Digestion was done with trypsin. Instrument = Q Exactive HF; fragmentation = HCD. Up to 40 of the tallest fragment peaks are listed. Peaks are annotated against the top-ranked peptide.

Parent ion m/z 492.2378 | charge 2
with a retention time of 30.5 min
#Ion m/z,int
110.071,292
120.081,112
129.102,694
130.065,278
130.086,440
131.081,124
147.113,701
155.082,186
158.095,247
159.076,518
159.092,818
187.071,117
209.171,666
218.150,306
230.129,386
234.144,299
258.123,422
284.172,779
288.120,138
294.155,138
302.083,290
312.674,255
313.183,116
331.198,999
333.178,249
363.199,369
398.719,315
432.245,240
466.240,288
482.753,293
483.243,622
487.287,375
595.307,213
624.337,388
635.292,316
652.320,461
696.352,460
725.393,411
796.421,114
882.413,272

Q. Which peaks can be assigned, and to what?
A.
mz,ion
147.113,y1+
218.150,y2+
333.178,y3+
432.245,y4+
595.307,y5+
696.352,y6+
882.413,y8+
159.076,b2+
288.120,b3+
129.102,y1-H2O+
130.086,y1-NH3+
131.081,a2+

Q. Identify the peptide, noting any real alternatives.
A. {"TGETYVDAK": 0.99}
Probable second peptide in the scan: WATHGVPSK (2+), giving y2+ 234.144, b2+ 258.123, y3+ 331.198, y5+ 487.287, b6+ 652.320, y7+ 725.393